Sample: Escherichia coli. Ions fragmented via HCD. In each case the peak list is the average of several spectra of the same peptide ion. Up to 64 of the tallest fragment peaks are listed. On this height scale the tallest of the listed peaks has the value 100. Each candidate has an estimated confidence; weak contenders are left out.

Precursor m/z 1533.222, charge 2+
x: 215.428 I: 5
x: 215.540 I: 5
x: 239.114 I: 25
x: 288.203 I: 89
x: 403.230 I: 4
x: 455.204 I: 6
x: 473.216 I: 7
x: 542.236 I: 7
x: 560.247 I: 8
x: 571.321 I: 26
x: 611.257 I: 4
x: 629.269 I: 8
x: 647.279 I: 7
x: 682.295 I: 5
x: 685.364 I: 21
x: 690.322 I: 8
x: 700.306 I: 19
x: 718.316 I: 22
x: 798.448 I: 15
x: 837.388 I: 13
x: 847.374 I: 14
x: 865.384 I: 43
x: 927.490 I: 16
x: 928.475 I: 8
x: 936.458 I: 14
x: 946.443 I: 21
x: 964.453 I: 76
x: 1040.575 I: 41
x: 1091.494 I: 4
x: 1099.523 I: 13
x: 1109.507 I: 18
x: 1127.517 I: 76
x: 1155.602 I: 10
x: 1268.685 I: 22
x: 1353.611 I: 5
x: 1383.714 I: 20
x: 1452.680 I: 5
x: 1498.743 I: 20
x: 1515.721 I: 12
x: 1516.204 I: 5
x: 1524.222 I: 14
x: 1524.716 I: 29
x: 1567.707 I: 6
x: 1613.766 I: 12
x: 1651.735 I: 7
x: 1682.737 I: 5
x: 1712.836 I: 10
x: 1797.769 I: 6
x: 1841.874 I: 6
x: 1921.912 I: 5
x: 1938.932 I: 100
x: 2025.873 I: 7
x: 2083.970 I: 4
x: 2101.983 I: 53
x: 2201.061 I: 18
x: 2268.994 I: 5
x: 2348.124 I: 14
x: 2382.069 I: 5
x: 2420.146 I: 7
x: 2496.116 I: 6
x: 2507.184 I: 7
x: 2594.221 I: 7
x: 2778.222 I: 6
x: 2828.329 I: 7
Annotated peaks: 288.203: y_2, 403.230: y_3, 571.321: y_5, 685.364: y_6, 798.448: y_7, 927.490: y_8, 1040.575: y_9, 1155.602: y_10, 1268.685: y_11, 1383.714: y_12, 1498.743: y_13, 1613.766: y_14, 1712.836: y_15, 1841.874: y_16, 1938.932: y_17, 2101.983: y_18, 2201.061: y_19, 2348.124: y_20, 239.114: b_2, 473.216: b_4, 560.247: b_5, 647.279: b_6, 718.316: b_7, 865.384: b_8, 964.453: b_9, 1127.517: b_10, 1353.611: b_12, 1452.680: b_13, 1567.707: b_14, 1682.737: b_15, 1797.769: b_16, 2025.873: b_18, 2778.222: b_25, 1921.912: y_17-NH3, 2083.970: y_18-H2O, 455.204: b_4-H2O, 542.236: b_5-H2O, 629.269: b_6-H2O, 700.306: b_7-H2O, 847.374: b_8-H2O, 946.443: b_9-H2O, 1109.507: b_10-H2O, 690.322: a_7, 837.388: a_8, 936.458: a_9, 1099.523: a_10, 1524.222: precursor-H2O++, 1524.716: precursor-NH3++
Leading candidate: HTSFSSAFVYPEVDDDIDIEINPADLR
P(correct): 99%
Alternative assignments: -
PTMs: none | Chemical formula: C136H201N33O48 | Theoretical neutral mass: 3064.4302 Da | Intensity explained: 91% | Cleavages seen: 22 of 26 | Protein match: Peptide chain release factor RF2 (prfB, P07012) | Order taken from the database: H1-T2, S3-F4, P23-A24, L26-R27